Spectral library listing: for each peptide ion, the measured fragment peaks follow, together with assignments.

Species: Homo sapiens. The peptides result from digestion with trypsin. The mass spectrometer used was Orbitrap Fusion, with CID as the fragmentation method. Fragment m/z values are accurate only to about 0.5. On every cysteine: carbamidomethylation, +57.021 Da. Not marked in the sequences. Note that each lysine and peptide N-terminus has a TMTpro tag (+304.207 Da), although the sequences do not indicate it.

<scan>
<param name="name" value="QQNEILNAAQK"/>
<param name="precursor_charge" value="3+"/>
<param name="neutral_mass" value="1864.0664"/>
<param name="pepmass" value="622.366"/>
<data>
  <peak MZ="290.18" intensity="5"/>
  <peak MZ="371.24" intensity="4"/>
  <peak MZ="402.24" intensity="5"/>
  <peak MZ="404.48" intensity="11"/>
  <peak MZ="415.77" intensity="3"/>
  <peak MZ="418.28" intensity="8"/>
  <peak MZ="420.28" intensity="5"/>
  <peak MZ="450.24" intensity="4"/>
  <peak MZ="451.32" intensity="52" ion="y1"/>
  <peak MZ="452.42" intensity="9" ion="y1 iso1"/>
  <peak MZ="459.27" intensity="11" ion="b5^2"/>
  <peak MZ="465.92" intensity="4"/>
  <peak MZ="468.34" intensity="6"/>
  <peak MZ="474.89" intensity="7"/>
  <peak MZ="508.21" intensity="9"/>
  <peak MZ="515.68" intensity="17" ion="b6^2"/>
  <peak MZ="516.42" intensity="11"/>
  <peak MZ="531.41" intensity="3"/>
  <peak MZ="536.39" intensity="4"/>
  <peak MZ="548.35" intensity="4"/>
  <peak MZ="556.89" intensity="5"/>
  <peak MZ="561.24" intensity="4"/>
  <peak MZ="562.39" intensity="8"/>
  <peak MZ="564.13" intensity="8"/>
  <peak MZ="566.14" intensity="4"/>
  <peak MZ="572.68" intensity="5"/>
  <peak MZ="573.42" intensity="5"/>
  <peak MZ="578.44" intensity="5"/>
  <peak MZ="579.43" intensity="53" ion="y2"/>
  <peak MZ="580.35" intensity="14" ion="y2 iso1"/>
  <peak MZ="581.45" intensity="4"/>
  <peak MZ="583.18" intensity="4"/>
  <peak MZ="585.14" intensity="5"/>
  <peak MZ="590.47" intensity="21"/>
  <peak MZ="592.27" intensity="4"/>
  <peak MZ="593.41" intensity="5"/>
  <peak MZ="599.99" intensity="4"/>
  <peak MZ="601.25" intensity="22"/>
  <peak MZ="602.09" intensity="4"/>
  <peak MZ="604.40" intensity="8"/>
  <peak MZ="605.59" intensity="6"/>
  <peak MZ="606.78" intensity="4"/>
  <peak MZ="608.29" intensity="100" ion="b8^2"/>
  <peak MZ="608.92" intensity="57"/>
  <peak MZ="610.40" intensity="10"/>
  <peak MZ="611.28" intensity="16"/>
  <peak MZ="613.66" intensity="11"/>
  <peak MZ="616.29" intensity="27"/>
  <peak MZ="632.39" intensity="3"/>
  <peak MZ="633.50" intensity="6"/>
  <peak MZ="635.38" intensity="8"/>
  <peak MZ="636.07" intensity="7"/>
  <peak MZ="643.22" intensity="5"/>
  <peak MZ="644.06" intensity="69" ion="b9^2"/>
  <peak MZ="646.76" intensity="7"/>
  <peak MZ="650.40" intensity="22" ion="y3"/>
  <peak MZ="651.32" intensity="5" ion="y3 iso1"/>
  <peak MZ="655.45" intensity="24"/>
  <peak MZ="660.01" intensity="4"/>
  <peak MZ="662.00" intensity="3"/>
  <peak MZ="673.33" intensity="4"/>
  <peak MZ="678.73" intensity="10"/>
  <peak MZ="679.52" intensity="12"/>
  <peak MZ="689.37" intensity="3"/>
  <peak MZ="697.05" intensity="3"/>
  <peak MZ="699.72" intensity="6"/>
  <peak MZ="708.10" intensity="8"/>
  <peak MZ="711.42" intensity="3"/>
  <peak MZ="714.00" intensity="3"/>
  <peak MZ="721.42" intensity="5" ion="y4"/>
  <peak MZ="722.57" intensity="5"/>
  <peak MZ="739.12" intensity="4"/>
  <peak MZ="748.11" intensity="18"/>
  <peak MZ="752.29" intensity="4"/>
  <peak MZ="775.93" intensity="4"/>
  <peak MZ="776.67" intensity="14"/>
  <peak MZ="780.56" intensity="3"/>
  <peak MZ="794.50" intensity="5"/>
  <peak MZ="804.37" intensity="5" ion="b4"/>
  <peak MZ="805.60" intensity="3"/>
  <peak MZ="817.73" intensity="3"/>
  <peak MZ="835.51" intensity="5" ion="y5"/>
  <peak MZ="836.51" intensity="3" ion="y5 iso1"/>
  <peak MZ="841.49" intensity="9"/>
  <peak MZ="848.42" intensity="3"/>
  <peak MZ="853.23" intensity="3"/>
  <peak MZ="854.34" intensity="14"/>
  <peak MZ="855.24" intensity="35"/>
  <peak MZ="856.12" intensity="11"/>
  <peak MZ="917.54" intensity="9" ion="b5"/>
  <peak MZ="918.50" intensity="5" ion="b5 iso1"/>
  <peak MZ="1030.72" intensity="9" ion="b6"/>
  <peak MZ="1031.63" intensity="4" ion="b6 iso1"/>
  <peak MZ="1084.71" intensity="3"/>
  <peak MZ="1085.69" intensity="10"/>
  <peak MZ="1086.73" intensity="7"/>
  <peak MZ="1087.67" intensity="10"/>
  <peak MZ="1088.71" intensity="16"/>
  <peak MZ="1089.65" intensity="9"/>
  <peak MZ="1090.72" intensity="8"/>
</data>
</scan>
How sure: almost certain

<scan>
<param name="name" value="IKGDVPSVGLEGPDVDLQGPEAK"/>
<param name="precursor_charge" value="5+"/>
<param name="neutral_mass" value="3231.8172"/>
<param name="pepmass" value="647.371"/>
<data>
  <peak MZ="227.04" intensity="3"/>
  <peak MZ="300.15" intensity="3"/>
  <peak MZ="341.29" intensity="2"/>
  <peak MZ="355.18" intensity="4"/>
  <peak MZ="357.25" intensity="3"/>
  <peak MZ="374.73" intensity="22" ion="y4^2"/>
  <peak MZ="375.36" intensity="7"/>
  <peak MZ="394.25" intensity="2"/>
  <peak MZ="403.40" intensity="34" ion="y5^2"/>
  <peak MZ="450.21" intensity="3"/>
  <peak MZ="451.30" intensity="34" ion="y1"/>
  <peak MZ="452.30" intensity="6" ion="y1 iso1"/>
  <peak MZ="463.05" intensity="10"/>
  <peak MZ="467.50" intensity="6"/>
  <peak MZ="468.97" intensity="3"/>
  <peak MZ="482.13" intensity="2"/>
  <peak MZ="484.28" intensity="2"/>
  <peak MZ="485.68" intensity="2"/>
  <peak MZ="488.19" intensity="24"/>
  <peak MZ="491.79" intensity="7"/>
  <peak MZ="510.67" intensity="3"/>
  <peak MZ="511.82" intensity="9" ion="b4^2"/>
  <peak MZ="522.42" intensity="13" ion="y2"/>
  <peak MZ="523.46" intensity="4" ion="y2 iso1"/>
  <peak MZ="525.87" intensity="42"/>
  <peak MZ="540.32" intensity="4"/>
  <peak MZ="546.72" intensity="7"/>
  <peak MZ="560.05" intensity="3"/>
  <peak MZ="561.48" intensity="84" ion="b5^2"/>
  <peak MZ="562.60" intensity="9"/>
  <peak MZ="568.90" intensity="55"/>
  <peak MZ="581.51" intensity="10" ion="y8^2"/>
  <peak MZ="582.24" intensity="4"/>
  <peak MZ="583.32" intensity="11"/>
  <peak MZ="584.31" intensity="4"/>
  <peak MZ="587.96" intensity="60"/>
  <peak MZ="611.68" intensity="2"/>
  <peak MZ="612.37" intensity="4"/>
  <peak MZ="618.47" intensity="2"/>
  <peak MZ="622.20" intensity="4"/>
  <peak MZ="631.13" intensity="4"/>
  <peak MZ="633.54" intensity="2"/>
  <peak MZ="640.41" intensity="8"/>
  <peak MZ="653.48" intensity="7"/>
  <peak MZ="658.55" intensity="3"/>
  <peak MZ="668.38" intensity="6"/>
  <peak MZ="669.38" intensity="3"/>
  <peak MZ="679.02" intensity="4"/>
  <peak MZ="691.73" intensity="15"/>
  <peak MZ="692.41" intensity="2"/>
  <peak MZ="694.03" intensity="6"/>
  <peak MZ="696.73" intensity="22"/>
  <peak MZ="702.95" intensity="27" ion="b8^2"/>
  <peak MZ="703.58" intensity="20"/>
  <peak MZ="711.43" intensity="2"/>
  <peak MZ="712.94" intensity="3"/>
  <peak MZ="722.69" intensity="2"/>
  <peak MZ="725.38" intensity="6"/>
  <peak MZ="726.39" intensity="3"/>
  <peak MZ="727.86" intensity="6"/>
  <peak MZ="729.24" intensity="5"/>
  <peak MZ="730.12" intensity="3"/>
  <peak MZ="731.39" intensity="36" ion="b9^2 or y4-NH3"/>
  <peak MZ="732.01" intensity="33"/>
  <peak MZ="737.23" intensity="100" ion="y11^2"/>
  <peak MZ="738.39" intensity="4"/>
  <peak MZ="748.47" intensity="4" ion="y4"/>
  <peak MZ="749.52" intensity="2" ion="y4 iso1"/>
  <peak MZ="756.70" intensity="5"/>
  <peak MZ="765.39" intensity="51" ion="y12^2"/>
  <peak MZ="766.08" intensity="55"/>
  <peak MZ="767.50" intensity="7"/>
  <peak MZ="768.23" intensity="3"/>
  <peak MZ="782.63" intensity="3"/>
  <peak MZ="788.25" intensity="19" ion="b10^2"/>
  <peak MZ="789.02" intensity="3"/>
  <peak MZ="804.35" intensity="4"/>
  <peak MZ="805.55" intensity="5" ion="y5"/>
  <peak MZ="810.47" intensity="3"/>
  <peak MZ="821.32" intensity="2"/>
  <peak MZ="822.09" intensity="2"/>
  <peak MZ="823.49" intensity="4"/>
  <peak MZ="829.61" intensity="59"/>
  <peak MZ="830.54" intensity="17"/>
  <peak MZ="852.72" intensity="35" ion="b11^2"/>
  <peak MZ="853.59" intensity="7"/>
  <peak MZ="854.32" intensity="2"/>
  <peak MZ="855.62" intensity="2"/>
  <peak MZ="880.99" intensity="21" ion="b12^2"/>
  <peak MZ="881.62" intensity="25"/>
  <peak MZ="882.51" intensity="3"/>
  <peak MZ="886.68" intensity="4"/>
  <peak MZ="915.27" intensity="4"/>
  <peak MZ="951.52" intensity="3"/>
  <peak MZ="1008.57" intensity="2"/>
  <peak MZ="1022.54" intensity="3" ion="b4"/>
  <peak MZ="1037.02" intensity="5"/>
  <peak MZ="1079.65" intensity="5"/>
  <peak MZ="1080.55" intensity="3"/>
  <peak MZ="1094.97" intensity="2"/>
</data>
</scan>
How sure: almost certain

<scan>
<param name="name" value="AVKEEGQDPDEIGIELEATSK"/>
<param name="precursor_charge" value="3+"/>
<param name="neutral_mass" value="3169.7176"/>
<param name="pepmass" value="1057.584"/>
<data>
  <peak MZ="451.26" intensity="15" ion="y1"/>
  <peak MZ="538.38" intensity="15" ion="y2"/>
  <peak MZ="639.45" intensity="23" ion="y3"/>
  <peak MZ="676.02" intensity="9" ion="b7^2"/>
  <peak MZ="683.07" intensity="11" ion="y10^2"/>
  <peak MZ="684.25" intensity="10"/>
  <peak MZ="710.46" intensity="26" ion="y4"/>
  <peak MZ="724.44" intensity="8"/>
  <peak MZ="733.37" intensity="100" ion="b8^2"/>
  <peak MZ="734.23" intensity="87"/>
  <peak MZ="735.39" intensity="21"/>
  <peak MZ="796.60" intensity="8"/>
  <peak MZ="839.50" intensity="62" ion="y5"/>
  <peak MZ="840.54" intensity="13" ion="y5 iso1"/>
  <peak MZ="846.74" intensity="9"/>
  <peak MZ="847.69" intensity="8"/>
  <peak MZ="849.63" intensity="7"/>
  <peak MZ="867.32" intensity="12"/>
  <peak MZ="889.05" intensity="7"/>
  <peak MZ="890.26" intensity="11"/>
  <peak MZ="897.72" intensity="12"/>
  <peak MZ="898.73" intensity="14"/>
  <peak MZ="902.58" intensity="8"/>
  <peak MZ="904.13" intensity="34" ion="b11^2"/>
  <peak MZ="923.31" intensity="7"/>
  <peak MZ="952.52" intensity="23" ion="y6"/>
  <peak MZ="953.59" intensity="12" ion="y6 iso1"/>
  <peak MZ="955.73" intensity="10"/>
  <peak MZ="960.73" intensity="67" ion="b12^2"/>
  <peak MZ="961.81" intensity="17"/>
  <peak MZ="981.24" intensity="8"/>
  <peak MZ="984.40" intensity="8"/>
  <peak MZ="989.22" intensity="44" ion="b13^2"/>
  <peak MZ="990.24" intensity="8"/>
  <peak MZ="1006.91" intensity="15"/>
  <peak MZ="1008.27" intensity="8"/>
  <peak MZ="1009.98" intensity="8"/>
  <peak MZ="1015.83" intensity="11"/>
  <peak MZ="1022.92" intensity="13"/>
  <peak MZ="1025.41" intensity="12"/>
  <peak MZ="1027.22" intensity="9"/>
  <peak MZ="1030.50" intensity="17"/>
  <peak MZ="1031.44" intensity="12"/>
  <peak MZ="1032.25" intensity="8"/>
  <peak MZ="1033.13" intensity="9"/>
  <peak MZ="1035.37" intensity="7"/>
  <peak MZ="1036.58" intensity="12" ion="b14-H2O^2 or b4"/>
  <peak MZ="1037.56" intensity="9"/>
  <peak MZ="1039.70" intensity="26"/>
  <peak MZ="1040.66" intensity="12"/>
  <peak MZ="1041.45" intensity="7"/>
  <peak MZ="1042.49" intensity="9"/>
  <peak MZ="1045.41" intensity="22"/>
  <peak MZ="1046.13" intensity="17"/>
  <peak MZ="1047.21" intensity="8"/>
  <peak MZ="1081.58" intensity="21" ion="y7"/>
  <peak MZ="1082.63" intensity="11" ion="y7 iso1"/>
  <peak MZ="1108.89" intensity="8"/>
  <peak MZ="1110.20" intensity="89" ion="b15^2"/>
  <peak MZ="1111.14" intensity="20"/>
  <peak MZ="1112.14" intensity="13"/>
  <peak MZ="1164.89" intensity="10"/>
  <peak MZ="1165.88" intensity="49"/>
  <peak MZ="1166.82" intensity="45"/>
  <peak MZ="1167.66" intensity="8"/>
  <peak MZ="1168.46" intensity="12"/>
  <peak MZ="1217.74" intensity="11"/>
  <peak MZ="1218.85" intensity="9"/>
  <peak MZ="1222.69" intensity="12"/>
  <peak MZ="1231.41" intensity="37" ion="b17^2"/>
  <peak MZ="1232.26" intensity="14"/>
  <peak MZ="1246.14" intensity="16"/>
  <peak MZ="1251.73" intensity="40" ion="y9"/>
  <peak MZ="1252.65" intensity="25" ion="y9 iso1"/>
  <peak MZ="1266.49" intensity="23"/>
  <peak MZ="1267.35" intensity="37"/>
  <peak MZ="1295.78" intensity="8"/>
  <peak MZ="1306.92" intensity="7"/>
  <peak MZ="1308.87" intensity="13"/>
  <peak MZ="1311.80" intensity="8"/>
  <peak MZ="1317.43" intensity="33" ion="b19^2"/>
  <peak MZ="1351.90" intensity="14" ion="b20-H2O^2"/>
  <peak MZ="1352.86" intensity="7"/>
  <peak MZ="1360.89" intensity="9" ion="b20^2"/>
  <peak MZ="1364.87" intensity="9" ion="y10"/>
  <peak MZ="1398.96" intensity="7"/>
  <peak MZ="1432.92" intensity="34"/>
  <peak MZ="1433.85" intensity="19"/>
  <peak MZ="1465.85" intensity="26" ion="b8"/>
  <peak MZ="1466.86" intensity="13" ion="b8 iso1"/>
  <peak MZ="1471.94" intensity="12"/>
  <peak MZ="1493.78" intensity="12" ion="y11"/>
  <peak MZ="1494.84" intensity="8" ion="y11 iso1"/>
  <peak MZ="1506.55" intensity="11"/>
  <peak MZ="1507.50" intensity="26"/>
  <peak MZ="1508.68" intensity="17"/>
  <peak MZ="1509.40" intensity="17"/>
  <peak MZ="1705.91" intensity="40" ion="y13"/>
  <peak MZ="1706.96" intensity="26" ion="y13 iso1"/>
  <peak MZ="1708.04" intensity="8"/>
</data>
</scan>
How sure: almost certain

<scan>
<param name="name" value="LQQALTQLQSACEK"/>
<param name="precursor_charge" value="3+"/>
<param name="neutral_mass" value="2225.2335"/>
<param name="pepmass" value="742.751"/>
<data>
  <peak MZ="370.46" intensity="8"/>
  <peak MZ="373.53" intensity="9"/>
  <peak MZ="429.72" intensity="15" ion="b5^2"/>
  <peak MZ="448.05" intensity="4"/>
  <peak MZ="450.30" intensity="7"/>
  <peak MZ="451.32" intensity="70" ion="y1"/>
  <peak MZ="452.20" intensity="12" ion="y1 iso1"/>
  <peak MZ="471.38" intensity="27"/>
  <peak MZ="480.25" intensity="20" ion="b6^2"/>
  <peak MZ="481.06" intensity="5"/>
  <peak MZ="504.77" intensity="4"/>
  <peak MZ="513.78" intensity="12" ion="y6^2"/>
  <peak MZ="535.42" intensity="13" ion="b7-H2O^2"/>
  <peak MZ="544.41" intensity="32" ion="b7^2"/>
  <peak MZ="545.27" intensity="4"/>
  <peak MZ="546.32" intensity="4" ion="b2"/>
  <peak MZ="548.32" intensity="10"/>
  <peak MZ="549.37" intensity="5"/>
  <peak MZ="565.45" intensity="4"/>
  <peak MZ="580.33" intensity="34" ion="y2"/>
  <peak MZ="581.27" intensity="7" ion="y2 iso1"/>
  <peak MZ="592.05" intensity="5"/>
  <peak MZ="600.81" intensity="100" ion="b8^2"/>
  <peak MZ="601.43" intensity="51"/>
  <peak MZ="614.79" intensity="4"/>
  <peak MZ="634.14" intensity="7"/>
  <peak MZ="649.14" intensity="5"/>
  <peak MZ="656.08" intensity="7"/>
  <peak MZ="664.93" intensity="49" ion="b9^2"/>
  <peak MZ="670.68" intensity="5"/>
  <peak MZ="674.42" intensity="6" ion="b3"/>
  <peak MZ="685.03" intensity="5" ion="y9^2"/>
  <peak MZ="689.00" intensity="4"/>
  <peak MZ="690.51" intensity="5"/>
  <peak MZ="695.83" intensity="4"/>
  <peak MZ="698.47" intensity="4"/>
  <peak MZ="699.53" intensity="46" ion="b10-H2O^2"/>
  <peak MZ="700.39" intensity="6"/>
  <peak MZ="707.76" intensity="9"/>
  <peak MZ="708.65" intensity="74" ion="b10^2"/>
  <peak MZ="711.40" intensity="7"/>
  <peak MZ="712.26" intensity="5"/>
  <peak MZ="715.55" intensity="11"/>
  <peak MZ="718.68" intensity="5"/>
  <peak MZ="721.74" intensity="13"/>
  <peak MZ="722.42" intensity="7"/>
  <peak MZ="723.37" intensity="12" ion="y3-NH3"/>
  <peak MZ="724.50" intensity="14"/>
  <peak MZ="726.23" intensity="14"/>
  <peak MZ="729.48" intensity="4"/>
  <peak MZ="730.88" intensity="26"/>
  <peak MZ="732.07" intensity="11"/>
  <peak MZ="733.11" intensity="8"/>
  <peak MZ="733.85" intensity="5"/>
  <peak MZ="734.83" intensity="9" ion="b11-H2O^2"/>
  <peak MZ="752.47" intensity="7"/>
  <peak MZ="759.10" intensity="4"/>
  <peak MZ="776.36" intensity="6"/>
  <peak MZ="777.37" intensity="6"/>
  <peak MZ="778.89" intensity="9"/>
  <peak MZ="789.37" intensity="4"/>
  <peak MZ="793.47" intensity="5"/>
  <peak MZ="796.60" intensity="5"/>
  <peak MZ="806.60" intensity="23"/>
  <peak MZ="807.54" intensity="7"/>
  <peak MZ="811.39" intensity="34" ion="y4"/>
  <peak MZ="812.39" intensity="9" ion="y4 iso1"/>
  <peak MZ="814.80" intensity="5"/>
  <peak MZ="824.01" intensity="15" ion="b12^2"/>
  <peak MZ="825.10" intensity="5"/>
  <peak MZ="830.21" intensity="6"/>
  <peak MZ="834.26" intensity="4"/>
  <peak MZ="836.93" intensity="5"/>
  <peak MZ="840.65" intensity="5"/>
  <peak MZ="842.71" intensity="7"/>
  <peak MZ="850.49" intensity="4"/>
  <peak MZ="856.55" intensity="4"/>
  <peak MZ="858.52" intensity="36" ion="b5"/>
  <peak MZ="859.54" intensity="12" ion="b5 iso1"/>
  <peak MZ="876.17" intensity="7"/>
  <peak MZ="879.49" intensity="7"/>
  <peak MZ="880.42" intensity="8" ion="y5-H2O"/>
  <peak MZ="888.54" intensity="23" ion="b13^2"/>
  <peak MZ="898.48" intensity="43" ion="y5"/>
  <peak MZ="899.45" intensity="15" ion="y5 iso1"/>
  <peak MZ="900.37" intensity="4"/>
  <peak MZ="938.56" intensity="4"/>
  <peak MZ="959.53" intensity="16" ion="b6"/>
  <peak MZ="960.51" intensity="5" ion="b6 iso1"/>
  <peak MZ="973.35" intensity="4"/>
  <peak MZ="1008.54" intensity="4"/>
  <peak MZ="1009.46" intensity="5" ion="y6-NH3"/>
  <peak MZ="1026.47" intensity="17" ion="y6"/>
  <peak MZ="1027.56" intensity="7" ion="y6 iso1"/>
  <peak MZ="1087.65" intensity="12" ion="b7"/>
  <peak MZ="1088.64" intensity="6" ion="b7 iso1"/>
  <peak MZ="1200.67" intensity="11" ion="b8"/>
  <peak MZ="1201.78" intensity="6" ion="b8 iso1"/>
  <peak MZ="1328.74" intensity="10" ion="b9"/>
  <peak MZ="1329.76" intensity="5" ion="b9 iso1"/>
</data>
</scan>
How sure: almost certain

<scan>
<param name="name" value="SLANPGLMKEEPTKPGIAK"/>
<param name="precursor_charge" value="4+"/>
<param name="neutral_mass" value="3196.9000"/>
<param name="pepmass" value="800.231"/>
<data>
  <peak MZ="451.24" intensity="5" ion="y1"/>
  <peak MZ="522.47" intensity="7" ion="y2"/>
  <peak MZ="576.32" intensity="4" ion="b3"/>
  <peak MZ="611.60" intensity="3"/>
  <peak MZ="621.59" intensity="4"/>
  <peak MZ="631.49" intensity="3"/>
  <peak MZ="635.54" intensity="4" ion="y3"/>
  <peak MZ="690.47" intensity="14" ion="b4"/>
  <peak MZ="691.38" intensity="5" ion="b4 iso1"/>
  <peak MZ="692.49" intensity="3"/>
  <peak MZ="700.36" intensity="3"/>
  <peak MZ="704.53" intensity="5"/>
  <peak MZ="710.49" intensity="25" ion="y8^2"/>
  <peak MZ="720.46" intensity="3"/>
  <peak MZ="724.58" intensity="5"/>
  <peak MZ="726.38" intensity="3"/>
  <peak MZ="734.30" intensity="4"/>
  <peak MZ="735.62" intensity="3"/>
  <peak MZ="739.60" intensity="3"/>
  <peak MZ="747.92" intensity="11" ion="y12^3"/>
  <peak MZ="751.67" intensity="4"/>
  <peak MZ="752.65" intensity="5"/>
  <peak MZ="761.10" intensity="14" ion="b9^2"/>
  <peak MZ="762.05" intensity="6"/>
  <peak MZ="764.66" intensity="4"/>
  <peak MZ="765.80" intensity="8"/>
  <peak MZ="771.54" intensity="7"/>
  <peak MZ="772.81" intensity="6"/>
  <peak MZ="774.81" intensity="11" ion="y9^2"/>
  <peak MZ="775.60" intensity="3"/>
  <peak MZ="776.52" intensity="9"/>
  <peak MZ="777.73" intensity="7"/>
  <peak MZ="779.71" intensity="17" ion="y13-H2O^3"/>
  <peak MZ="780.67" intensity="10"/>
  <peak MZ="782.46" intensity="3"/>
  <peak MZ="783.57" intensity="4"/>
  <peak MZ="785.12" intensity="7"/>
  <peak MZ="785.91" intensity="5"/>
  <peak MZ="786.97" intensity="8"/>
  <peak MZ="788.33" intensity="9"/>
  <peak MZ="789.53" intensity="35" ion="y5"/>
  <peak MZ="790.51" intensity="8" ion="y5 iso1"/>
  <peak MZ="791.47" intensity="8"/>
  <peak MZ="816.42" intensity="3"/>
  <peak MZ="823.33" intensity="4"/>
  <peak MZ="825.46" intensity="10" ion="b10^2"/>
  <peak MZ="826.29" intensity="3"/>
  <peak MZ="831.54" intensity="5"/>
  <peak MZ="836.92" intensity="8"/>
  <peak MZ="837.66" intensity="3"/>
  <peak MZ="839.58" intensity="5"/>
  <peak MZ="844.52" intensity="3" ion="b6"/>
  <peak MZ="852.35" intensity="3"/>
  <peak MZ="855.00" intensity="4"/>
  <peak MZ="860.56" intensity="3"/>
  <peak MZ="873.37" intensity="4"/>
  <peak MZ="876.22" intensity="4"/>
  <peak MZ="885.06" intensity="3"/>
  <peak MZ="886.33" intensity="3"/>
  <peak MZ="890.20" intensity="26" ion="b11^2"/>
  <peak MZ="891.31" intensity="3"/>
  <peak MZ="892.65" intensity="7"/>
  <peak MZ="893.37" intensity="5"/>
  <peak MZ="898.72" intensity="5"/>
  <peak MZ="907.37" intensity="4"/>
  <peak MZ="912.75" intensity="3"/>
  <peak MZ="917.05" intensity="8"/>
  <peak MZ="936.61" intensity="3"/>
  <peak MZ="955.89" intensity="3"/>
  <peak MZ="957.59" intensity="3" ion="b7"/>
  <peak MZ="958.54" intensity="3"/>
  <peak MZ="960.08" intensity="5"/>
  <peak MZ="965.27" intensity="4"/>
  <peak MZ="966.05" intensity="3"/>
  <peak MZ="975.36" intensity="3"/>
  <peak MZ="978.78" intensity="3"/>
  <peak MZ="984.01" intensity="3"/>
  <peak MZ="989.93" intensity="7"/>
  <peak MZ="990.71" intensity="10"/>
  <peak MZ="1007.84" intensity="6"/>
  <peak MZ="1008.89" intensity="10"/>
  <peak MZ="1009.57" intensity="9"/>
  <peak MZ="1013.90" intensity="89"/>
  <peak MZ="1014.93" intensity="100"/>
  <peak MZ="1015.73" intensity="43"/>
  <peak MZ="1022.14" intensity="3"/>
  <peak MZ="1023.50" intensity="11"/>
  <peak MZ="1024.76" intensity="5"/>
  <peak MZ="1055.49" intensity="4"/>
  <peak MZ="1089.70" intensity="3"/>
  <peak MZ="1118.57" intensity="3"/>
  <peak MZ="1121.37" intensity="5"/>
  <peak MZ="1126.29" intensity="3"/>
  <peak MZ="1127.43" intensity="4"/>
  <peak MZ="1128.16" intensity="5"/>
  <peak MZ="1149.39" intensity="3"/>
  <peak MZ="1407.43" intensity="3"/>
  <peak MZ="1443.98" intensity="5"/>
  <peak MZ="1444.84" intensity="3"/>
  <peak MZ="1446.01" intensity="6"/>
</data>
</scan>
How sure: almost certain